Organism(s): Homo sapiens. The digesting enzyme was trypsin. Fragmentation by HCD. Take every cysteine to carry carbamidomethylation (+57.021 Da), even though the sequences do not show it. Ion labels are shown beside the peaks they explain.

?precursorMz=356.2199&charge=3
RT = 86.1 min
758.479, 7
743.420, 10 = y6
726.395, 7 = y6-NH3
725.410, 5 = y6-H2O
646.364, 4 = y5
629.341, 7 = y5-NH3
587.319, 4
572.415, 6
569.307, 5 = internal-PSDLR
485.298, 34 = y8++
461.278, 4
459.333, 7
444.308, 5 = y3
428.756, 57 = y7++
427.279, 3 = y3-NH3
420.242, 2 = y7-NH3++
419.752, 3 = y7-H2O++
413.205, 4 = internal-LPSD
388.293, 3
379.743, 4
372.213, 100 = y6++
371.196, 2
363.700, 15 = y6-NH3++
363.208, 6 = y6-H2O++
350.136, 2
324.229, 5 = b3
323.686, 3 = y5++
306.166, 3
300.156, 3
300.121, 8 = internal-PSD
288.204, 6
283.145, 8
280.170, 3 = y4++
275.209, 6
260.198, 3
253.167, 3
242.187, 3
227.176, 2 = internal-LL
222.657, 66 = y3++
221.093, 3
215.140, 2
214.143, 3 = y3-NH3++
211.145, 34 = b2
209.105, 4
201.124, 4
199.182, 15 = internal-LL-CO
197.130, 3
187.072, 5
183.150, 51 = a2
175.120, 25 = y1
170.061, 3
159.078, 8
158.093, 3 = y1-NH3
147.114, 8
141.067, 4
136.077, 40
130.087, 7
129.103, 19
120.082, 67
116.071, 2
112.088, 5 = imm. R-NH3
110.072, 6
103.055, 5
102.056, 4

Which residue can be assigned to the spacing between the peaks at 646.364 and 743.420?
A gap of 97.056 fits proline (P), residue mass 97.053.

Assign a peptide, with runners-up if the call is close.
1) PLLPSDLRR - very high, 99%

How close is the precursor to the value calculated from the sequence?
We calculate m/z 356.2171, so the error is +7.9 ppm.

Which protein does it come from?
Gigaxonin (GAN, Q9H2C0), residues 559 to 567.